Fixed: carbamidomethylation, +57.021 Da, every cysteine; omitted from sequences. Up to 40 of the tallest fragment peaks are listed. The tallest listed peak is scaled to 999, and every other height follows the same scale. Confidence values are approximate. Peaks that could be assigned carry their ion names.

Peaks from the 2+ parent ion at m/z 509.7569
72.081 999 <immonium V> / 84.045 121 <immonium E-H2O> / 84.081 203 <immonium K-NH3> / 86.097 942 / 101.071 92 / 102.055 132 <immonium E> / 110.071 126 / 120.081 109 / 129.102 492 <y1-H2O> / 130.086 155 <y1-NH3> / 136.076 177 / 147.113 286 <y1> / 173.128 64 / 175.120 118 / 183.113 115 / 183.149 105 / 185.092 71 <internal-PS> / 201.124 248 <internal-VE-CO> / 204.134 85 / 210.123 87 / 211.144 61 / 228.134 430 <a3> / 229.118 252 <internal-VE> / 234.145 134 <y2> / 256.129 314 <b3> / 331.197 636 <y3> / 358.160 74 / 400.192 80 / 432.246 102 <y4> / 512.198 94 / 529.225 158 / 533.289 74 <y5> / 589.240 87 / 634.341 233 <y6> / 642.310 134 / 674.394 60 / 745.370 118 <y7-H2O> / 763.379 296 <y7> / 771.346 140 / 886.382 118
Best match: [+27.9949]-AGVETTTPSK
Confidence: 85%
Also possible: none in contention
Theoretical neutral mass: 1017.4979 Da
Matched intensity: 64%
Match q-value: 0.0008
Measured neutral mass: 1017.499 Da
Order not shown by the fragments: A1-V3

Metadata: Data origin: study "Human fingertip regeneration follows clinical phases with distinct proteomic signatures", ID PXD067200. The sample is from Homo sapiens. The enzyme used for digestion was trypsin. Spectra from Q Exactive HF.